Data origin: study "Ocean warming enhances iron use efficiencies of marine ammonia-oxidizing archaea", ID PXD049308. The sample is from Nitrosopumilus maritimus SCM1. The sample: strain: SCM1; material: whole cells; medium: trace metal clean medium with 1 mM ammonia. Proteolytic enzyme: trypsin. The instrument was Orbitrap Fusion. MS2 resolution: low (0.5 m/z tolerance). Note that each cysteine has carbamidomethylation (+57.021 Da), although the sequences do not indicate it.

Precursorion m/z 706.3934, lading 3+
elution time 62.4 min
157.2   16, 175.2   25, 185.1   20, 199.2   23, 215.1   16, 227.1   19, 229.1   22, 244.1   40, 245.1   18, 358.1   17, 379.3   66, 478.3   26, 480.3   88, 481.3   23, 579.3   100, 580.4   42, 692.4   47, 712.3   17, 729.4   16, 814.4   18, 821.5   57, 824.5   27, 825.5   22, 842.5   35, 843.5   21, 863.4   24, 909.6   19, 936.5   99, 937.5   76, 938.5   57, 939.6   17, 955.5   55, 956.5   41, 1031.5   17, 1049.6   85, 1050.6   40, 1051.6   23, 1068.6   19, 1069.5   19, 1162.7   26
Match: IATQNNSLLILDEIVTGFR, 99%
PTMs: none; Elemental formula: C94H157N25O30; Error: +2.6 ppm; Intensity explained: 75%; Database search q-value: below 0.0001; Protein: Aminotransferase class-III (Nmar_0148, A9A1S7); Location: 221-239; Observed mass: 2116.158 Da
Peaks accounted for:
ion	m/z
y1	175.2
y3	379.3
y4	480.3
y5	579.3
y6	692.4
y7	821.5
y8	936.5
y9	1049.6
y10	1162.7
b2	185.1
b7	729.4
b8	842.5
b9	955.5
b9^2	478.3
b10	1068.6
b7-NH3	712.3
b8-H2O	824.5
a8	814.4
a2 or y1-H2O	157.2
y4 13C	481.3
y5 13C	580.4
b8 13C	843.5
y8 13C	937.5
b9 13C	956.5
y9 13C	1050.6